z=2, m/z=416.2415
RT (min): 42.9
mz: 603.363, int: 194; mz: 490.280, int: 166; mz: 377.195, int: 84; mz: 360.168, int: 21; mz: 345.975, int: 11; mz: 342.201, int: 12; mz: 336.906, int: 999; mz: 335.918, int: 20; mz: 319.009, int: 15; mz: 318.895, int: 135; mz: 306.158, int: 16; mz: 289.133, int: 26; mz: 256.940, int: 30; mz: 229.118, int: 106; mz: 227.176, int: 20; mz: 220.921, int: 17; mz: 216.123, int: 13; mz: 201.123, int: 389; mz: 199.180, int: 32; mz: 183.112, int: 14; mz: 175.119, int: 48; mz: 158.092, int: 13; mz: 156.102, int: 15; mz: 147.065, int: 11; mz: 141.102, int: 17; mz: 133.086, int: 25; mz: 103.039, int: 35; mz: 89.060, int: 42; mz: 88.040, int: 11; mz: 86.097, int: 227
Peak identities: 86.097 (Imm-L/I) | 88.040 (a1) | 158.092 (y1-NH3) | 175.119 (y1) | 199.180 (internal II-CO) | 201.123 (a2) | 227.176 (internal II) | 229.118 (b2) | 289.133 (y2-NH3) | 306.158 (y2) | 342.201 (b3) | 360.168 (y3-NH3) | 377.195 (y3) | 490.280 (y4) | 603.363 (y5)
Assignment: DIILAMR
Confidence in the match: 99%
Modifications: none; Chemical formula: C36H66N10O10S; Mass error: +0.0 ppm; Bonds covered: 5 of 6; Measured neutral mass: 830.468 Da

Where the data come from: Species sampled: Xenopus laevis. The peptides result from digestion with trypsin. Acquisition was done on Q Exactive Plus.